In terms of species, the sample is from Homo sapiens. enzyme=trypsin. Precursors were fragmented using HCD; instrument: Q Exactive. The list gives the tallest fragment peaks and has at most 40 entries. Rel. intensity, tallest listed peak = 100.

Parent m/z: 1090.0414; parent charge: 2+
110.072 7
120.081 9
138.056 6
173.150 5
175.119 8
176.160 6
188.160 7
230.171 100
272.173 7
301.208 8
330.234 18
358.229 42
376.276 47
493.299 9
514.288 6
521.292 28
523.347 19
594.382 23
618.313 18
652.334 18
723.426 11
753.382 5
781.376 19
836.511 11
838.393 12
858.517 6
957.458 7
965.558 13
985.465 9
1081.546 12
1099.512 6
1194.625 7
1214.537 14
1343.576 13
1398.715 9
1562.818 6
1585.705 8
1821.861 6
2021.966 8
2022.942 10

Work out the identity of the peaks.
* 376.276 = y1 +K[+229.1629]
* 523.347 = y2 +F
* 594.382 = y3 +A
* 723.426 = y4 +E
* 836.511 = y5 +L
* 965.558 = y6 +E
* 1194.625 = y8 +ND
* 1398.715 = y10 +GF
* 1821.861 = y13 +YME
* 358.229 = b1 +[+229.1629]-Q
* 521.292 = b2 +Y
* 652.334 = b3 +M
* 781.376 = b4 +E
* 838.393 = b5 +G
* 985.465 = b6 +F
* 1099.512 = b7 +N
* 1214.537 = b8 +D
* 1343.576 = b9 +E
* 1585.705 = b11 +LE
* 330.234 = a1
* 493.299 = a2
* 753.382 = a4
* 120.081 = Imm-F
* 230.171 = cleaved tag

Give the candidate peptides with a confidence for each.
[+229.1629]-QYMEGFNDELEAFK[+229.1629] (high)

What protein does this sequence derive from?
Hsp90 co-chaperone Cdc37 (CDC37, Q16543), residues 247 to 260.

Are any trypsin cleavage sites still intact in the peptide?
Zero.

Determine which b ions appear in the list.
b1, b2, b3, b4, b5, b6, b7, b8, b9 and b11.